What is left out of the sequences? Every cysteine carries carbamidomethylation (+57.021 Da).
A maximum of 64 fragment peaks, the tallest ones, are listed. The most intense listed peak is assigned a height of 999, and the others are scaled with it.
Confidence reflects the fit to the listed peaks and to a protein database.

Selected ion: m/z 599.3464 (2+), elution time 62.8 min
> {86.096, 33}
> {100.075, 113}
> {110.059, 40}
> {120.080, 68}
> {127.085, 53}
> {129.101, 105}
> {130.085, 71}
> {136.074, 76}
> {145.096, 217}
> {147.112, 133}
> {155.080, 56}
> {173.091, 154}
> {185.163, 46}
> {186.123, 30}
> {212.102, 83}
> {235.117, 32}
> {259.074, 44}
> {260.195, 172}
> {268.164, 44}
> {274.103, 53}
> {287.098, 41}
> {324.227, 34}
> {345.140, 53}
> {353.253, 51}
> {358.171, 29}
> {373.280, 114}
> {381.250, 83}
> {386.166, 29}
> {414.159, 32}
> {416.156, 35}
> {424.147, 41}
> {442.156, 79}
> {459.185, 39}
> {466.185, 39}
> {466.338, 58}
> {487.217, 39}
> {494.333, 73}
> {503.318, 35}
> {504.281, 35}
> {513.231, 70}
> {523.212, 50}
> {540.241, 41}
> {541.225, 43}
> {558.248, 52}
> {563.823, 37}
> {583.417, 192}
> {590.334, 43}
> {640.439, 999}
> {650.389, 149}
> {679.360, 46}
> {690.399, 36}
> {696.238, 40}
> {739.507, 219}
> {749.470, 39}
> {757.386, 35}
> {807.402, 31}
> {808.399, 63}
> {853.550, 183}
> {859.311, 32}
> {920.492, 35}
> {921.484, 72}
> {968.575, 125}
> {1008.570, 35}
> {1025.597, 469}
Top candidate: ATGDNVGPLLLK
Conf.: 0.99
Alternative assignments: -
PTMs: none
Chemical formula: C53H92N14O17
Matched intensity: 72%
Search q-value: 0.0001
Source protein: Iron-binding zinc finger CDGSH type domain-containing protein (KIW84_013139, A0A9D5BJR6)
Location: 105-116
Peak labels: 86.096 is immonium L/I, 129.101 is y1-H2O, 130.085 is y1-NH3, 145.096 is a2, 147.112 is y1, 155.080 is b2-H2O, 173.091 is b2, 212.102 is b3-H2O, 260.195 is y2, 268.164 is internal-GPL, 274.103 is internal-TGD, 287.098 is internal-GDN, 324.227 is internal-PLL, 345.140 is b4, 373.280 is y3, 381.250 is internal-GPLL, 386.166 is internal-GDNV, 442.156 is b5-NH3, 459.185 is b5, 540.241 is b6-H2O, 541.225 is b6-NH3, 558.248 is b6, 563.823 is y11++, 583.417 is y5, 590.334 is prec-H2O++, 640.439 is y6, 739.507 is y7, 807.402 is b9-H2O, 853.550 is y8, 920.492 is b10-H2O, 968.575 is y9, 1008.570 is y10-NH3, 1025.597 is y10

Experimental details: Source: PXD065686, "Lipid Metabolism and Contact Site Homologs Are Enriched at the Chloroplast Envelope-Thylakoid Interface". The biological material was derived from Lathyrus oleraceus. Sample details: material: chloroplast membrane fraction; extract: sucrose gradient membrane fraction, in-gel tryptic digest. Enzyme used for proteolysis: trypsin. The spectra were recorded on Orbitrap Eclipse.